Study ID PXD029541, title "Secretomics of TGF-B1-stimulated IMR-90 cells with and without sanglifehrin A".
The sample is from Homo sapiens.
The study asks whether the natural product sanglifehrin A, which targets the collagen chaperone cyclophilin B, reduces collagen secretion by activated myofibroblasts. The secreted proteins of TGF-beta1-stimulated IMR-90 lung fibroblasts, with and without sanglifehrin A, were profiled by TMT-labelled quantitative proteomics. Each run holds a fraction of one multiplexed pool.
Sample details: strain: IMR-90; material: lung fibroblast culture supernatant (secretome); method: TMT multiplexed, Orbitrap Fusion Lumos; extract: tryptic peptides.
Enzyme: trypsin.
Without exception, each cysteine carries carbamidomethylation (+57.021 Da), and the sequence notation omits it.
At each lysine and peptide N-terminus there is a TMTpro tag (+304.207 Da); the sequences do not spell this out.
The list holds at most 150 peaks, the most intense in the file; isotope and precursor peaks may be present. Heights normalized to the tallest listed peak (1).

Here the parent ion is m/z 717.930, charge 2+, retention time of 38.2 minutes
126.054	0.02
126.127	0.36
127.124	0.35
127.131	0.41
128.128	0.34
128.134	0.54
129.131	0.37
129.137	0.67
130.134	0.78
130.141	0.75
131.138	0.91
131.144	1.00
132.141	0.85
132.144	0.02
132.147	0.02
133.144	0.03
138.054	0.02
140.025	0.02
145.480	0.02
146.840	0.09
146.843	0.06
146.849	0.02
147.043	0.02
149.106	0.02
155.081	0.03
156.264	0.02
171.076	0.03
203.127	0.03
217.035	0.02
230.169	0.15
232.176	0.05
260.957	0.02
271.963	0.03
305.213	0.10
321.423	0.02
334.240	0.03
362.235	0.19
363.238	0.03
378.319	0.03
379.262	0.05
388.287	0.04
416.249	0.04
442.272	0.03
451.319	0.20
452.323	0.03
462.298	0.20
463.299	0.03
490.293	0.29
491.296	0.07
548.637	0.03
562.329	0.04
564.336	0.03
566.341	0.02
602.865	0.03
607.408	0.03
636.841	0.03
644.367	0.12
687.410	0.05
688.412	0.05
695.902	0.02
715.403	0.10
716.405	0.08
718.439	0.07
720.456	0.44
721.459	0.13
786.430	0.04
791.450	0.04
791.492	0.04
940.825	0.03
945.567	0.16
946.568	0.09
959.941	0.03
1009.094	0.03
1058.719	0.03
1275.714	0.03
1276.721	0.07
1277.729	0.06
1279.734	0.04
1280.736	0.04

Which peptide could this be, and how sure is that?
GQPGAP(+15.99)GVK, 0.90

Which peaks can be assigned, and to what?
  126.127 tag reporter
  127.124 tag reporter
  127.131 tag reporter
  128.128 tag reporter
  128.134 tag reporter
  129.131 tag reporter
  129.137 tag reporter
  130.134 tag reporter
  130.141 tag reporter
  131.138 tag reporter
  131.144 tag reporter
  132.141 tag reporter
  132.144 tag reporter
  132.147 tag reporter
  133.144 tag reporter
  155.081 int PG
  171.076 int P(+15.99)G
  305.213 whole tag
  334.240 a1
  362.235 b1
  363.238 b1 13C
  416.249 y6-NH3^2+
  451.319 y1
  452.323 y1 13C
  462.298 a2
  463.299 a2 13C
  490.293 b2
  491.296 b2 13C
  607.408 y3
  644.367 b4
  687.410 a5
  688.412 a5 13C
  715.403 b5
  716.405 b5 13C
  720.456 y4
  721.459 y4 13C
  791.492 y5
  945.567 y7
  946.568 y7 13C